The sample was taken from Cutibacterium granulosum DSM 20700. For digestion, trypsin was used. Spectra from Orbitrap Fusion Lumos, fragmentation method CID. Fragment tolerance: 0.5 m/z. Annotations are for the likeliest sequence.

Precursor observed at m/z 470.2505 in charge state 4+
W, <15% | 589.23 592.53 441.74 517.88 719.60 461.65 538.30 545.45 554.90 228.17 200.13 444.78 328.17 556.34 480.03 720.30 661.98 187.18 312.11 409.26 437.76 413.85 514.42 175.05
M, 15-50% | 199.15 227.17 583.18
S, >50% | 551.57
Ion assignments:
441.74	y10^3
719.60	y11^2
517.88	y12^3
551.57	y13^3
589.23	y14^3
227.17	b2
538.30	b5-H2O
199.15	a2
583.18	y8^2 or y14-H2O^3
Potential peptides: {"LLTIN[Deamidated]GTHRPEWFHR": 0.95}
Mods: deamidation on N5
Theoretical neutral mass: 1876.9697 Da
Bonds covered: 5 of 14
Precursor neutral mass: 1876.973 Da
Stretches of unproven order: G6-R15